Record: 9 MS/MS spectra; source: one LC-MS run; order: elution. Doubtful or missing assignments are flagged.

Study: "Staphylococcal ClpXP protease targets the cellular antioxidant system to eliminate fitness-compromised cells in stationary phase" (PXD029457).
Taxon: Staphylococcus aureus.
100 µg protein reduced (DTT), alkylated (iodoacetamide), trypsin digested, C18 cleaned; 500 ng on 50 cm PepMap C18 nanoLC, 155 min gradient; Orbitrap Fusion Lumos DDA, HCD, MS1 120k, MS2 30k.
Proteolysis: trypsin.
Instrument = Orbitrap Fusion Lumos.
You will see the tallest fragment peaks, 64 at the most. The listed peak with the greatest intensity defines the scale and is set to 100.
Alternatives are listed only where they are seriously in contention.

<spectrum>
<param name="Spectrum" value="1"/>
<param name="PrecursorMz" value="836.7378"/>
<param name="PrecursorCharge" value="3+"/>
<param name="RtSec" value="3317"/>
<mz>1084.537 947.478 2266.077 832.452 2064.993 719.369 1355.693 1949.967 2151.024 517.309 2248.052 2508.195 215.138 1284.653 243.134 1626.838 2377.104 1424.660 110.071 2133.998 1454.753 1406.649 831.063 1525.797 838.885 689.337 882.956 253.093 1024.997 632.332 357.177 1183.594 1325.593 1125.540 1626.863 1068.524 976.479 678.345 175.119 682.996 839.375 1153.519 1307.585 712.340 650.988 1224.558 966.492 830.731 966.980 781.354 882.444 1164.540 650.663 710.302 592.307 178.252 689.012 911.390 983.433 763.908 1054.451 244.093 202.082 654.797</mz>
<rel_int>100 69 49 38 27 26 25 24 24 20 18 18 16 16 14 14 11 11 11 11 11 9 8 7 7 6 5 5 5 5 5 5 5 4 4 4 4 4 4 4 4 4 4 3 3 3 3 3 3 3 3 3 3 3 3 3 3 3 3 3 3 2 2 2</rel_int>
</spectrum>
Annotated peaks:
* 175.119 = y1
* 517.309 = y4
* 632.332 = y5
* 719.369 = y6
* 832.452 = y7
* 947.478 = y8
* 1084.537 = y9
* 1183.594 = y10
* 592.307 = y10^2
* 1284.653 = y11
* 1355.693 = y12
* 678.345 = y12^2
* 1454.753 = y13
* 1525.797 = y14
* 1626.838 = y15
* 882.444 = y16^2
* 1949.967 = y18
* 2064.993 = y19
* 2266.077 = y21
* 243.134 = b2
* 357.177 = b3
* 1054.451 = b10
* 1153.519 = b11
* 1224.558 = b12
* 1325.593 = b13
* 1424.660 = b14
* 781.354 = b15^2
* 838.885 = b16^2
* 966.492 = y18-18^2
* 966.980 = y18-17^2
* 2133.998 = y20-18
* 2248.052 = y21-18
* 2377.104 = y22-18
* 1307.585 = b13-18
* 654.797 = b13-17^2
* 1406.649 = b14-18
* 215.138 = a2
* 830.731 = p-18^3
* 831.063 = p-17^3
* 2508.195 = p
* 202.082 = NS internal
* 244.093 = EN internal
* 253.093 = HD internal
* 110.071 = H immonium
Candidates:
1. LENSN[Deamidated]GEHTAVATVHDISDTIQR [0.95]
Molecular formula: C103H166N32O41
Backbone bonds with an ion: 18 of 22

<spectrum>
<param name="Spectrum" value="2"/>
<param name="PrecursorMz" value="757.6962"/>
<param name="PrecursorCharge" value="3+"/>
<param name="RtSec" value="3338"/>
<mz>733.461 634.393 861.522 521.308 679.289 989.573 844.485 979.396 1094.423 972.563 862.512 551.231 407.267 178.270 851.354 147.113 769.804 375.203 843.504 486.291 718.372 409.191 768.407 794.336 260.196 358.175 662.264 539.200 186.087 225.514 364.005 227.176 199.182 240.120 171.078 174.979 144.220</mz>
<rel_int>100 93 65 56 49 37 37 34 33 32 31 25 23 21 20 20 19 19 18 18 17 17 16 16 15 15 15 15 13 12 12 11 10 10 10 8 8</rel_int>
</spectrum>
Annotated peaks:
* 147.113 = y1
* 260.196 = y2
* 407.267 = y3
* 521.308 = y4
* 634.393 = y5
* 733.461 = y6
* 861.522 = y7
* 989.573 = y8
* 186.087 = b2
* 551.231 = b5
* 679.289 = b6
* 979.396 = b9
* 1094.423 = b10
* 844.485 = y7-17
* 662.264 = b6-17
* 539.200 = b10-17^2
* 375.203 = INF internal
Candidates:
1. ANNHNQN[Deamidated]GQDSTQQVINFLK [0.90]
2. ANNHNQNGQ[Deamidated]DSTQQVINFLK [0.05]
Molecular formula: C94H147N31O35
Backbone bonds with an ion: 13 of 19

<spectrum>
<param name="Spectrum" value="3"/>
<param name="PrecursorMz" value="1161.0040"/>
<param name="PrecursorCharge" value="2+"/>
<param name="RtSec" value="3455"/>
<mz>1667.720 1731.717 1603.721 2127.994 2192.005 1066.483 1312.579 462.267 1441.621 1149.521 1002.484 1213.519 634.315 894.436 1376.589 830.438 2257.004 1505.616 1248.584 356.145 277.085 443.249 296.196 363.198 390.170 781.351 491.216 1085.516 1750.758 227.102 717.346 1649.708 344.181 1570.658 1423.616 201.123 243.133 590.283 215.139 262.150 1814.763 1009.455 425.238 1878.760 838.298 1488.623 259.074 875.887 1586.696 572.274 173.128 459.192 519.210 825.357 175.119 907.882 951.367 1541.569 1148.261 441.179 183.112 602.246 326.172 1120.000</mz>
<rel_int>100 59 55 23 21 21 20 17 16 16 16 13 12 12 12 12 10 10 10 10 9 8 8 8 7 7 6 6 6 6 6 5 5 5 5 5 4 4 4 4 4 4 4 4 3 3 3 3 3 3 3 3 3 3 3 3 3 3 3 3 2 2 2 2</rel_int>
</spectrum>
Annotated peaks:
* 175.119 = y1
* 262.150 = y2
* 363.198 = y3
* 462.267 = y4
* 634.315 = y6
* 1213.519 = y11
* 1376.589 = y12
* 1505.616 = y13
* 1731.717 = y15
* 1878.760 = y16
* 201.123 = b2
* 443.249 = b4
* 590.283 = b5
* 1814.763 = y16-64
* 183.112 = b2-18
* 296.196 = b3-18
* 425.238 = b4-18
* 572.274 = b5-18
* 173.128 = a2
* 326.172 = TIE-18 internal
* 344.181 = TIE internal
* 356.145 = PEE internal
* 390.170 = IEM[Oxidation] internal
* 491.216 = TIEM[Oxidation] internal
* 519.210 = PEEY internal
Candidates:
1. VTIEM[Oxidation]PEEYMGDIM[Dioxidation]GDVTSR [0.50]
2. VTIEM[Oxidation]PEEYM[Dioxidation]GDIMGDVTSR [0.35]

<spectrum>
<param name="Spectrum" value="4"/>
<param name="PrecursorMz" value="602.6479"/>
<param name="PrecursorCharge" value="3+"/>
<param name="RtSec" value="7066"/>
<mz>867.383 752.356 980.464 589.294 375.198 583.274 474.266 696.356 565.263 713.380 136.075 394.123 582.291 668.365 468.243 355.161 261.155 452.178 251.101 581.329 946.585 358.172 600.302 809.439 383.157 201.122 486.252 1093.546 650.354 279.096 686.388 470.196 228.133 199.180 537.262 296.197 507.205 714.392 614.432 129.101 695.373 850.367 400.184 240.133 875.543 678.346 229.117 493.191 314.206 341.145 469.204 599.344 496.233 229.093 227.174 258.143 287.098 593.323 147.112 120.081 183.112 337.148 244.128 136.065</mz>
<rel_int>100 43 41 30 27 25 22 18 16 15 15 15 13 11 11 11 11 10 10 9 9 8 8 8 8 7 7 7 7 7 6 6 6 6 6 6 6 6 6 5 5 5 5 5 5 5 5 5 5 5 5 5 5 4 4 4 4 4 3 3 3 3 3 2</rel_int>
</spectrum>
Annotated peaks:
* 147.112 = y1
* 261.155 = y2
* 375.198 = y3
* 474.266 = y4
* 589.294 = y5
* 752.356 = y6
* 867.383 = y7
* 980.464 = y8
* 1093.546 = y9
* 228.133 = b2
* 400.184 = b4
* 600.302 = b6
* 713.380 = b7
* 129.101 = y1-18
* 244.128 = y2-17
* 358.172 = y3-17
* 383.157 = b4-17
* 496.233 = b5-17
* 582.291 = b6-18
* 583.274 = b6-17
* 695.373 = b7-18
* 696.356 = b7-17
* 809.439 = b8-17
* 183.112 = IS-18 internal
* 199.180 = LL-28 internal
* 201.122 = IS internal
* 227.174 = LL internal
* 229.093 = NN internal
* 229.117 = ID internal
* 240.133 = GIS-18 internal
* 251.101 = DY-28 internal
* 258.143 = GIS internal
* 279.096 = DY internal
* 287.098 = NN[Deamidated]G internal
* 296.197 = ISL-18 internal
* 314.206 = ISL internal
* 394.123 = DYD internal
* 493.191 = DYDV internal
* 507.205 = IDYD internal
* 136.075 = Y immonium
Candidates:
1. INN[Deamidated]GISLLIDYDVNNK [0.55]
2. IN[Deamidated]NGISLLIDYDVNNK [0.35]

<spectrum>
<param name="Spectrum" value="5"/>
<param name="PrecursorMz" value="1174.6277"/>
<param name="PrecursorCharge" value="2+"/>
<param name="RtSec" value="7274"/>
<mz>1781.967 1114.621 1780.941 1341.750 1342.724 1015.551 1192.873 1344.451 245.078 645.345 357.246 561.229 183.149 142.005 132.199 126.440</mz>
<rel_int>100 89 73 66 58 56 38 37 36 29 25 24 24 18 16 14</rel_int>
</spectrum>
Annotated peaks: no ion series assigned
Candidates: no reliable match

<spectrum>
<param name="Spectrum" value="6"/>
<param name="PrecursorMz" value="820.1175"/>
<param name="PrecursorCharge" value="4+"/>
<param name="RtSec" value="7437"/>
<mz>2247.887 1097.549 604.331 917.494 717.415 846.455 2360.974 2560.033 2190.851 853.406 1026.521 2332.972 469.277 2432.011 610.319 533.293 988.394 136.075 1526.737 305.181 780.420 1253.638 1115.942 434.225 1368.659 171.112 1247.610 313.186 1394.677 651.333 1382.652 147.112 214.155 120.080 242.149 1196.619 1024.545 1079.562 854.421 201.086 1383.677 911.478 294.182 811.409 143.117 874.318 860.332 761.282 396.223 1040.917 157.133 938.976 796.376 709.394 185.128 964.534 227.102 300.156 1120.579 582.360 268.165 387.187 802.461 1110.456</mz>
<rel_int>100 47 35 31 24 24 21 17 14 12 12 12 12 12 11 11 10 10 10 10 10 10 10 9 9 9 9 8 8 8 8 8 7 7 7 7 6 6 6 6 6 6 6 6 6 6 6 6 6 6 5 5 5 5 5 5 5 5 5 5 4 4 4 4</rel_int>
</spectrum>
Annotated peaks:
* 147.112 = y1
* 305.181 = y3
* 434.225 = y4
* 533.293 = y5
* 604.331 = y6
* 717.415 = y7
* 846.455 = y8
* 917.494 = y9
* 2190.851 = b19
* 2247.887 = b20
* 2360.974 = b21
* 2432.011 = b22
* 2332.972 = a21
* 143.117 = GL-28 internal
* 157.133 = AI-28 internal
* 171.112 = GL internal
* 185.128 = AI internal
* 201.086 = AE internal
* 227.102 = PE internal
* 242.149 = GLA internal
* 300.156 = AVE internal
* 387.187 = AVES internal
* 396.223 = AINP internal
* 120.080 = F immonium
* 136.075 = Y immonium
Candidates:
1. GDEQYIFGDC[Carbamidomethyl]AINPELDSQGLAEIAVESAK, carrying a calcium ion in place of two protons (+37.947 Da) at an undetermined site [0.40]

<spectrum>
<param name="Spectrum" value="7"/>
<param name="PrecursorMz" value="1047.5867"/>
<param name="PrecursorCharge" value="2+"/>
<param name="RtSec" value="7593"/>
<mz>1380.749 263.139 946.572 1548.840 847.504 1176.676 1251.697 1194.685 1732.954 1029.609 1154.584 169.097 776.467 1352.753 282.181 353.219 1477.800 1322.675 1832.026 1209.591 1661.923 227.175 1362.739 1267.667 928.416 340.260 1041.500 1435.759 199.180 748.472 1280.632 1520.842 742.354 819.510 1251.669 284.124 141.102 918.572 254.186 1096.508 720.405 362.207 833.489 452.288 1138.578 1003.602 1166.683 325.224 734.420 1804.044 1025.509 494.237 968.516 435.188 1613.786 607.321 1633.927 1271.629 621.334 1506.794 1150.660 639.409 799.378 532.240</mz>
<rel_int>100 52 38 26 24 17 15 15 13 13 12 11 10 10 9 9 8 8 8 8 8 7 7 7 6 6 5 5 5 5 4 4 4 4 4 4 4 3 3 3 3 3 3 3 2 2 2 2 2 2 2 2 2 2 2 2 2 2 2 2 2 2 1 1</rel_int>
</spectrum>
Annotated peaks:
* 263.139 = y2
* 362.207 = y3
* 227.175 = b2
* 340.260 = b3
* 639.409 = b6
* 776.467 = b7
* 847.504 = b8
* 946.572 = b9
* 1194.685 = b11
* 1251.697 = b12
* 1380.749 = b13
* 1477.800 = b14
* 1548.840 = b15
* 1661.923 = b16
* 1732.954 = b17
* 1832.026 = b18
* 1029.609 = b10-18
* 1176.676 = b11-18
* 1362.739 = b13-18
* 199.180 = a2
* 748.472 = a7
* 819.510 = a8
* 918.572 = a9
* 1166.683 = a11
* 1352.753 = a13
* 1520.842 = a15
* 1633.927 = a16
* 1804.044 = a18
* 141.102 = PA-28 internal
* 169.097 = PA internal
* 282.181 = PAI internal
* 284.124 = GEP internal
* 353.219 = PAIA internal
* 435.188 = TFGE internal
* 452.288 = PAIAV internal
Candidates:
1. IILIGEHAVTFGEPAIAVPF [0.99]
Molecular formula: C101H156N22O26
Backbone bonds with an ion: 14 of 19

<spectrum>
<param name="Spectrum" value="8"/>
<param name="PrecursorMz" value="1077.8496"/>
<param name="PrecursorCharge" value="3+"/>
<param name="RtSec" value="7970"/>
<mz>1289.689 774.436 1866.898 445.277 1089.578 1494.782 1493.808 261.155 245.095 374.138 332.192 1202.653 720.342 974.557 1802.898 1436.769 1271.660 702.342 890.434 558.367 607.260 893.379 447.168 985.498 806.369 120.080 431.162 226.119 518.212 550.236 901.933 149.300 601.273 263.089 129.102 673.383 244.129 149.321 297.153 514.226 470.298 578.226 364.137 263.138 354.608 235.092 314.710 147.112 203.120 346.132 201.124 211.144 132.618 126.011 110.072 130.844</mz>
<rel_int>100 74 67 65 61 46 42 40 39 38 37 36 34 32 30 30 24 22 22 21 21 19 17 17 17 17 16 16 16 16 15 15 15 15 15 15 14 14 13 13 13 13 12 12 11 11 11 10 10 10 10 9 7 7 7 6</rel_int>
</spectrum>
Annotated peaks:
* 147.112 = y1
* 261.155 = y2
* 332.192 = y3
* 445.277 = y4
* 558.367 = y5
* 673.383 = y6
* 774.436 = y7
* 974.557 = y9
* 1089.578 = y10
* 1202.653 = y11
* 1289.689 = y12
* 1436.769 = y13
* 1493.808 = y14
* 1866.898 = y17
* 263.089 = b2
* 364.137 = b3
* 607.260 = b6
* 720.342 = b7
* 890.434 = b9
* 129.102 = y1-18
* 244.129 = y2-17
* 1271.660 = y12-18
* 346.132 = b3-18
* 447.168 = b4-18
* 518.212 = b5-18
* 702.342 = b7-18
* 235.092 = a2
* 201.124 = SL internal
* 245.095 = PM[Oxidation] internal
* 374.138 = PM[Oxidation]E internal
* 431.162 = PM[Oxidation]EG internal
* 578.226 = PM[Oxidation]EGF internal
* 120.080 = F immonium
Candidates:
1. MMTTAALLGIDSC[Carbamidomethyl]PM[Oxidation]EGFSLDTVTDILANK [0.98]
Molecular formula: C137H227N33O48S4
Backbone bonds with an ion: 19 of 29

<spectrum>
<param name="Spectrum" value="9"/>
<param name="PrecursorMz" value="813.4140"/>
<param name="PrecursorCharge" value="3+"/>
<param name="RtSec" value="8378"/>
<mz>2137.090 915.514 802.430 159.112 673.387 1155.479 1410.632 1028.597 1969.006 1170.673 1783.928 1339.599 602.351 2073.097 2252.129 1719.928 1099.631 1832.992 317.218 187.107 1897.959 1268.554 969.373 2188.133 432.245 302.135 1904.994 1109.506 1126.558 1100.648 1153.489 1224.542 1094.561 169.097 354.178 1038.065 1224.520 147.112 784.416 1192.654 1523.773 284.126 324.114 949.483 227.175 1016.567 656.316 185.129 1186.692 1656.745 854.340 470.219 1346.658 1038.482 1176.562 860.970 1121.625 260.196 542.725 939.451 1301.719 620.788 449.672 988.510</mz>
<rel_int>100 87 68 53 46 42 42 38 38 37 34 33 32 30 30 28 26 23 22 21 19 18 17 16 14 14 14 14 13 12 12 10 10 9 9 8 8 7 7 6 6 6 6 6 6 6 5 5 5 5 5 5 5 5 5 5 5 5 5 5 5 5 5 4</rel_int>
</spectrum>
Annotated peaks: no ion series assigned
Candidates: unassigned